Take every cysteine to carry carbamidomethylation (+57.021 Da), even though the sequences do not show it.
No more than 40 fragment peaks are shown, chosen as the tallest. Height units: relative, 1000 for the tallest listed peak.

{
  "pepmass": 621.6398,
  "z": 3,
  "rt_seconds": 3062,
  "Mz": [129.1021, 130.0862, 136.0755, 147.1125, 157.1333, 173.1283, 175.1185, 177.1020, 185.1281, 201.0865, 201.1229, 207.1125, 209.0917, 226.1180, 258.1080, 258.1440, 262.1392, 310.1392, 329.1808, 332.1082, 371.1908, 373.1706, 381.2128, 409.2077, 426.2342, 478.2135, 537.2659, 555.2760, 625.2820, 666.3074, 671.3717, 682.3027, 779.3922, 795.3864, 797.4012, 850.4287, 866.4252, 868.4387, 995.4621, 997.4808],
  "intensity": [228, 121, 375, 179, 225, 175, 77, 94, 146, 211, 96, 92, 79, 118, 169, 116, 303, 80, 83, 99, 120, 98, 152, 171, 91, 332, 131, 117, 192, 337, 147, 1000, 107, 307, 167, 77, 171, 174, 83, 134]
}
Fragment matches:
  129.10 y1-H2O
  130.09 y1-NH3
  147.11 y1
  157.13 LA-CO internal
  173.13 TV-CO internal
  185.13 LA internal
  201.09 AE internal
  201.12 TV internal
  209.09 b2-H2O
  258.11 QE internal
  262.14 y2
  310.14 b3-H2O
  329.18 TVQ internal
  332.11 SED internal
  371.19 QEL internal
  373.17 y3-H2O
  409.21 b4-H2O
  426.23 PTVQ internal
  478.21 y4
  537.27 b5-H2O
  555.28 b5
  625.28 y5
  666.31 b6-H2O
  682.30 y6
  779.39 b7-H2O
  795.39 y7
  797.40 b7
  850.43 b8-H2O
  866.43 y8
  868.44 b8
  995.46 y9
  997.48 b9
Leading candidate: EPTVQELAEALGFSEDK
Reliability: 0.99
Modified residues: none
Calculated monoisotopic mass: 1861.8945 Da
Error: +1.6 ppm
Cleavages seen: 10 of 16
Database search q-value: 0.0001
Protein match: RNA polymerase sigma factor (COPRO5265_0694, B5Y8E5)
Protein positions: 222-238
Taxon: Coprothermobacter proteolyticus
Neutral mass: 1861.898 Da
Order not fixed by the main ion series: E1-Q5, E6-L7, S14-E15

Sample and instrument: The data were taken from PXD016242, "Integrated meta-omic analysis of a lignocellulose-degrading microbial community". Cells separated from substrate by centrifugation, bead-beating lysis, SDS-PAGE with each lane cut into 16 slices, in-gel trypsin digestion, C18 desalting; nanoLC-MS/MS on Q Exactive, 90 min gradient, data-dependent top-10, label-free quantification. Conditions of this sample: organism: SEM1b microbial consortium (Ruminiclostridium thermocellum, Coprothermobacter proteolyticus, Methanothermobacter thermautotrophicus and others); material: cells from culture; medium: spruce cellulose medium; time: 18 h. Enzyme: trypsin. How were the spectra acquired? On Q Exactive, using HCD.